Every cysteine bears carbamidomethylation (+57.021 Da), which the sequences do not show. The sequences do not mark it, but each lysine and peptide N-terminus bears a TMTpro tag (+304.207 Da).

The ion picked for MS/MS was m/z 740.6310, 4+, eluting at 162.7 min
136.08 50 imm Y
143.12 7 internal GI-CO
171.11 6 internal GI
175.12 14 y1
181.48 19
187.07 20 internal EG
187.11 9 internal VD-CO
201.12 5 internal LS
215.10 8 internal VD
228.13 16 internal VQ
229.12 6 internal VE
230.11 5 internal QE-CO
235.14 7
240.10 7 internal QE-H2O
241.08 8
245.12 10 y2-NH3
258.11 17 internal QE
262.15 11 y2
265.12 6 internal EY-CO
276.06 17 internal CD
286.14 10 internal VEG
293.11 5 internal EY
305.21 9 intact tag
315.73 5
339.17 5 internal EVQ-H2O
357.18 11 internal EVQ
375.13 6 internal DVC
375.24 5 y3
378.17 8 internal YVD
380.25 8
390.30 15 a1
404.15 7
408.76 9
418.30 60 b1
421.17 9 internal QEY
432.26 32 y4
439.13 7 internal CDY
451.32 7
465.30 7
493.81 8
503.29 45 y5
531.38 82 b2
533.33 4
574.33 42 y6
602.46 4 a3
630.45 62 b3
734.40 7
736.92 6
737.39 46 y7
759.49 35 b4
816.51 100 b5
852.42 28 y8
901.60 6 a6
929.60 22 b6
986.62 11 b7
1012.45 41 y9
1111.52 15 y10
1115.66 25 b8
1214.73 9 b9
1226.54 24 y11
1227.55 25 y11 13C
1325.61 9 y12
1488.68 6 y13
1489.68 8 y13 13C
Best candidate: ILVEGIGEVQEYVDVCDYAAGLSR
Estimated confidence: secure
Modifications: only the fixed ones
Formula: C124[13C]7H208N30[15N]2O43S
Calculated monoisotopic mass: 2958.4969 Da
Error: -0.7 ppm
Matched intensity: 91%
Backbone bonds with an ion: 22 of 23
From protein: Alpha-aminoadipic semialdehyde dehydrogenase (Aldh7a1, Q9DBF1)

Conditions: The study's record names Homo sapiens and Mus musculus. Sample conditions: run type: fraction series; material: hippocampus; tmt channels: wild type and Crbn knockout mice (4 each); fraction: 7. The digestion used trypsin. Instrument: Orbitrap Eclipse, HCD.